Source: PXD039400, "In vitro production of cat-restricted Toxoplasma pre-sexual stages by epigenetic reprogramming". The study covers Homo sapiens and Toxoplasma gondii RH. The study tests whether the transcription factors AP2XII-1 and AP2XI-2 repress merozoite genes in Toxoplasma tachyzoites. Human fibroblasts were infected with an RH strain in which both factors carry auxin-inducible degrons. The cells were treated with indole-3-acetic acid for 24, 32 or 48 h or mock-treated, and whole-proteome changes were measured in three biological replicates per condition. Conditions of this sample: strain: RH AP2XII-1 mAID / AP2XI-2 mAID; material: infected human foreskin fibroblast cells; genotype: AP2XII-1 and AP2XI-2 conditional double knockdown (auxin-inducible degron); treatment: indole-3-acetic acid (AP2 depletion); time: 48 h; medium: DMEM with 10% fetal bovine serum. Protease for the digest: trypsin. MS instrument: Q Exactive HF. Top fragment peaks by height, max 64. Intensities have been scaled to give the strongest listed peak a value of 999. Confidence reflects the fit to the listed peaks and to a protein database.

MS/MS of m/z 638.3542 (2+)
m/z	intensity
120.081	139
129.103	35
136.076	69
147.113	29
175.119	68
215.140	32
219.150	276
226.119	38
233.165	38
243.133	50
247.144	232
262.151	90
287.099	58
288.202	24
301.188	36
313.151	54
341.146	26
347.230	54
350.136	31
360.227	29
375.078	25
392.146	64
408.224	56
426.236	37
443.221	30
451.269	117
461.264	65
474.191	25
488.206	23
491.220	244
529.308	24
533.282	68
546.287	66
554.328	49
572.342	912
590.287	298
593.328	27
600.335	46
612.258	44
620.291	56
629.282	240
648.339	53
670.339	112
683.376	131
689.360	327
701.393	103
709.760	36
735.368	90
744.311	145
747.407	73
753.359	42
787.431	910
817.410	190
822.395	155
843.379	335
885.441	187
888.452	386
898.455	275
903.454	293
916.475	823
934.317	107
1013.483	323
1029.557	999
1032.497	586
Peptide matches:
  VFLESQPQSLK: 0.99
Modifications: none
Elemental formula: C58H94N14O18
Matched intensity: 48%
Bond coverage: 6 of 10
Neutral mass: 1274.694 Da
Peak identities:
imm F: 120.081
y1-H2O: 129.103
y1: 147.113
internal-LE-CO: 215.140
a2: 219.150
internal-QP: 226.119
internal-LE: 243.133
b2: 247.144
internal-SQP: 313.151
y3: 347.230
b3: 360.227
internal-PQSL: 426.236
y5-H2O: 554.328
y5: 572.342
y6-NH3: 683.376
y7: 787.431
y8-H2O: 898.455
y8: 916.475
y9: 1029.557